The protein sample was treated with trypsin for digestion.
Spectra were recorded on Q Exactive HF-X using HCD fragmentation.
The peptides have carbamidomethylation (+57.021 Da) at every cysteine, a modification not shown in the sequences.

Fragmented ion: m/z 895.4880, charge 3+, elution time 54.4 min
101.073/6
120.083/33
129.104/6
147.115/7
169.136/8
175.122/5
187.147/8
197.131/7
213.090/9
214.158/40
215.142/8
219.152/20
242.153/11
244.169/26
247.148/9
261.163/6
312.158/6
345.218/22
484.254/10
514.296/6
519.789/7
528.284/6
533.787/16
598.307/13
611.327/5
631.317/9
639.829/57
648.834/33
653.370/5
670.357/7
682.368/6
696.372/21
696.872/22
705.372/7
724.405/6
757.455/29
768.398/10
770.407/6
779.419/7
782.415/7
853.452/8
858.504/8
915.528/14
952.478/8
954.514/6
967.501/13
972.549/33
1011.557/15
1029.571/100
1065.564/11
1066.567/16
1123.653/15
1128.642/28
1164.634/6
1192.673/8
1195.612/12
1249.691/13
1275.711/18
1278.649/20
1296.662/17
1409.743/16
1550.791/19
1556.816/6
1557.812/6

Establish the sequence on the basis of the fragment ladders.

The precursor ion at m/z 895.4880 carries charge 3+, so its neutral mass is 2683.442 Da.

y ladder, starting at 19.018 for water plus a proton, read from the C-terminus:
y1 147.115: +128.097 = K
y2 244.169: +97.054 = P
y3 345.218: +101.049 = T
y? 757.455: +412.237 = a gap of unknown composition
y? 858.504: +101.049 = T
y? 915.528: +57.024 = G
y? 972.549: +57.021 = G
y? 1029.571: +57.022 = G
y? 1128.642: +99.071 = V
y? 1275.711: +147.069 = F
From: last y ion; to: whole peptide (MH+); difference: 1408.74 = a gap of unknown composition

b ladder as read from the N-terminus, with a proton (1.007) as the base:
b? 528.284: +527.277 = a gap of unknown composition
b? 724.405: +196.121 = a gap (could be P + V, in either order)
b? 853.452: +129.047 = E
b? 967.501: +114.049 = N
b? 1066.567: +99.066 = V
b? 1195.612: +129.045 = E
b? 1296.662: +101.050 = T
b? 1409.743: +113.081 = L/I
b? 1556.816: +147.073 = F

These steps get as far as (527.277 Da)(196.121 Da)ENVETLFVGGGT(412.237 Da)TPK, leaving the gaps open. I and L are not distinguished.

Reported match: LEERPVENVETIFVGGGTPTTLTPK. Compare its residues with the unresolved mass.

527.277 = LEER (calculated 527.270)
196.121 = PV (calculated 196.121)
412.237 = PTTL (calculated 412.232)
The peptide's calculated mass is 2683.407 Da.

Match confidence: 0.99
Fragment matches:
1029.57	y11
639.83	b11-H2O++
648.83	b11++
120.08	immonium F
972.55	y10
757.46	y7
1128.64	y12
244.17	y2
345.22	y3
696.87	b12-H2O++ M+1
696.37	b12-H2O++
1278.65	b11-H2O
219.15	FV-CO internal
1275.71	y13
1296.66	b11
533.79	b9++
1066.57	b9
1409.74	b12
1011.56	y11-H2O
915.53	y9
598.31	b10++
967.50	b8
1195.61	b10
484.25	b8++
247.15	FV internal
215.14	a2
858.50	y8
853.45	b7
169.14	PV-CO internal
147.12	y1
197.13	PV internal
705.37	b12++
1557.81	b13 M+1
724.41	b6
528.28	b4
129.10	y1-H2O
514.30	PTTLT internal
261.16	IF internal
1556.82	b13